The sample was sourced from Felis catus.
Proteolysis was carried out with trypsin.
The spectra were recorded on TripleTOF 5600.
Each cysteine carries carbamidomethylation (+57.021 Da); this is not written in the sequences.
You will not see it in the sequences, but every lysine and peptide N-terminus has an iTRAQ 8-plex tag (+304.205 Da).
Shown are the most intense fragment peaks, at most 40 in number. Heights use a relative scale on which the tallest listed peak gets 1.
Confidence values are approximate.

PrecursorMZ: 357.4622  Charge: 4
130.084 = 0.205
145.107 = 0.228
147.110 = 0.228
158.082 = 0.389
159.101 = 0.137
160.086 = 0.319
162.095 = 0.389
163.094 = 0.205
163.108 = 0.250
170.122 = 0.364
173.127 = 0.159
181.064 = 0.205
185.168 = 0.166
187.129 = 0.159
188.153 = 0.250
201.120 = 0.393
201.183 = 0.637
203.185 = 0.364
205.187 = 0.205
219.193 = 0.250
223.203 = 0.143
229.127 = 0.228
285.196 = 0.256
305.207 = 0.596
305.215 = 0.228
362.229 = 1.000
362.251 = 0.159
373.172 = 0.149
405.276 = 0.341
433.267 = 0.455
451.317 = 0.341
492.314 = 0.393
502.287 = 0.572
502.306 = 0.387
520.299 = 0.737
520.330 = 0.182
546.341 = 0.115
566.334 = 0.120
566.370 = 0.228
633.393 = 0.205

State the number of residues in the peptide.
8 residues in total.

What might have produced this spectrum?
GASIVEDK
Confidence: 99%

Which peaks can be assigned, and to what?
b1 362.229; b3 520.299; b3-H2O 502.287; b2 433.267; a3 492.314; a2 405.276; y1 451.317; b4 633.393; y2 566.334

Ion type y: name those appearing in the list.
y1 and y2.

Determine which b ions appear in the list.
b1, b2, b3 and b4.

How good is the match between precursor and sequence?
m/z calculated: 357.4645. Resulting error: -6.4 ppm.

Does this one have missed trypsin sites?
None present.